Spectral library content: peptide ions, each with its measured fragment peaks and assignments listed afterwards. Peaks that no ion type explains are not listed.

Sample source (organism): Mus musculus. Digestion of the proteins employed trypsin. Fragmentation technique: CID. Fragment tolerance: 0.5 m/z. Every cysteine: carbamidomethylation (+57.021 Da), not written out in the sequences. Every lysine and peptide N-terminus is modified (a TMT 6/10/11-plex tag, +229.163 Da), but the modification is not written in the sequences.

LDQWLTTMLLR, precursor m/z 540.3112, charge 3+
(534.41, 100) = prec-H2O^3+,
(443.36, 58) = b5^2+,
(734.38, 52) = y6,
(666.35, 31) = b9^2+,
(493.84, 29) = b6^2+,
(600.84, 24) = b8-H2O^2+,
(772.32, 23) = b4,
(722.89, 18) = b10^2+,
(401.30, 16) = y3,
(633.16, 15) = y5,
(532.27, 15) = y4,
(609.76, 12) = b8^2+,
(386.86, 12) = b4^2+,
(288.24, 12) = y2,
(885.48, 11) = b5,
(367.83, 10) = y6^2+,
(484.84, 9) = b6-H2O^2+,
(586.21, 7) = b3,
(424.44, 6) = y7^2+,
(847.33, 4) = y7,
(634.25, 3) = y5 13C,
(415.34, 3) = y7-H2O^2+,
(402.28, 3) = y3 13C,
(175.18, 2) = y1,
(317.30, 2) = y5^2+
Confidence: 99%

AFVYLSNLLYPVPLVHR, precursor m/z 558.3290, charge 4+
(547.44, 100) = b3 or y9^2+,
(569.39, 41) = b8^2+,
(704.64, 26) = y12^2+,
(603.91, 24) = y10^2+,
(661.00, 24) = y11^2+,
(625.91, 16) = b9^2+,
(710.31, 14) = b4,
(311.22, 10) = y5^2+,
(409.38, 9) = y7^2+,
(621.22, 7) = y5
Confidence: 99%

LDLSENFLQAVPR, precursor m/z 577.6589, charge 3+
(730.53, 100) = b11^2+,
(680.98, 67) = b10^2+,
(272.20, 34) = y2,
(524.87, 31) = b7^2+,
(371.16, 16) = y3,
(570.13, 13) = y5,
(442.18, 12) = y4,
(645.43, 9) = b9^2+,
(683.14, 6) = y6,
(901.28, 5) = b6,
(1048.27, 4) = b7,
(372.10, 3) = y3 13C,
(443.13, 3) = y4 13C,
(684.30, 3) = y6 13C,
(1049.19, 3) = b7 13C,
(787.25, 2) = b5,
(902.25, 2) = b6 13C
Confidence: 99%

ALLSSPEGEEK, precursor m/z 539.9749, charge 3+
(504.97, 100) = y2,
(557.29, 79) = b9^2+,
(459.16, 65) = y6^2+,
(621.85, 63) = b10^2+,
(701.35, 57) = b5,
(376.18, 55) = y1,
(533.81, 32) = prec-H2O^3+,
(464.37, 22) = b7^2+,
(492.72, 16) = b8^2+,
(927.21, 14) = b7,
(614.16, 14) = b4,
(450.26, 13) = y6-H2O^2+,
(346.12, 12) = y4^2+,
(506.05, 12) = y2 13C,
(502.69, 11) = y7^2+,
(548.24, 10) = b9-H2O^2+,
(691.15, 8) = y4,
(377.10, 7) = y1 13C
Confidence: 99%